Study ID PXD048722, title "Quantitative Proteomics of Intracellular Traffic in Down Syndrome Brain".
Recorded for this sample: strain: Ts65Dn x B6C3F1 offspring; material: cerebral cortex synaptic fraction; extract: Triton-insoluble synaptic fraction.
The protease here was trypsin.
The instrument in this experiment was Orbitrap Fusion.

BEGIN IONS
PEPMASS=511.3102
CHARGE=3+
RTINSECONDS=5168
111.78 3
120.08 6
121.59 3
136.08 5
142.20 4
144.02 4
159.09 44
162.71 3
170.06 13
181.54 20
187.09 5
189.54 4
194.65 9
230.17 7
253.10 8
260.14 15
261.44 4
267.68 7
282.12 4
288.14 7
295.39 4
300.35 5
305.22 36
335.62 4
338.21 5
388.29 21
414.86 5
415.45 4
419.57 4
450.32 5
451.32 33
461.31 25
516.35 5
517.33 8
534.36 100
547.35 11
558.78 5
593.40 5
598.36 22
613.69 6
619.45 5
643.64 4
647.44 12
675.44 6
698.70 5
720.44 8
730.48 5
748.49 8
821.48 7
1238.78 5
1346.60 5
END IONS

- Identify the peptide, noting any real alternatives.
  * TK(tmtpro)ITWM(ox)K(tmtpro) - almost certain

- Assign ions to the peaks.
  b2 = 534.36 | imm(W) = 159.09 | tag ion = 305.22 | y1 = 451.32 | y2 = 598.36 | internal-TW-CO = 260.14 | b3 = 647.44 | b4 = 748.49 | y3-CH4SO = 720.44 | b2-NH3 = 517.33 | internal-TW = 288.14 | b2(2+) = 267.68 | y4-CH4SO = 821.48 | b4-H2O = 730.48 | a3 = 619.45 | b2-H2O = 516.35